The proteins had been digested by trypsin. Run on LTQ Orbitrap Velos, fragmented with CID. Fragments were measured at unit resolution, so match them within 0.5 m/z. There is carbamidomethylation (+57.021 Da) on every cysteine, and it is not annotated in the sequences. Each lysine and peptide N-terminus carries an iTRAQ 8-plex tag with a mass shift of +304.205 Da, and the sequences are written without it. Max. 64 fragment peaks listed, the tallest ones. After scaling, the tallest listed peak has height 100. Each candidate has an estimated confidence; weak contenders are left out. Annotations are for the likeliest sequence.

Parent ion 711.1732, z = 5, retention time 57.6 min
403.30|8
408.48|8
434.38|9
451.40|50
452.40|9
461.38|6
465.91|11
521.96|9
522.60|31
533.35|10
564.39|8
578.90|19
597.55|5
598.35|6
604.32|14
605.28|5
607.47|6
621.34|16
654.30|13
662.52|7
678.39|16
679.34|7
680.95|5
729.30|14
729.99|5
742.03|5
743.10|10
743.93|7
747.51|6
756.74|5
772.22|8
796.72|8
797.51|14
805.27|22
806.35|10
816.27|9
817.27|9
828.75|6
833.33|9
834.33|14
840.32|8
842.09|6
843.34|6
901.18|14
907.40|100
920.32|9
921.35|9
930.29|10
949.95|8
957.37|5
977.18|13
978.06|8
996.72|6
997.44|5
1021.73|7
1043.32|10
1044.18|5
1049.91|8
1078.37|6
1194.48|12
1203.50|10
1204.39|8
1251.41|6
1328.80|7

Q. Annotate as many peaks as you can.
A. 451.40 [y1]; 452.40 [y1 M+1]; 461.38 [y6++]; 465.91 [b6++]; 522.60 [b7++]; 533.35 [b2]; 564.39 [y2]; 604.32 [b3 or y3-NH3]; 621.34 [y3]; 678.39 [y4]; 679.34 [y4 M+1]; 805.27 [a5]; 816.27 [b5-NH3]; 833.33 [b5]; 842.09 [b13-H2O++]; 907.40 [y21+++]; 921.35 [y6]; 930.29 [b6]; 949.95 [y22+++]; 1043.32 [b7]; 1044.18 [b7 M+1]; 1203.50 [b18++]

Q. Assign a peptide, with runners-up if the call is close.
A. EVATQPLTQDLLSHEDCYILDQGGLK
Match confidence: high, 99%
Could also be: none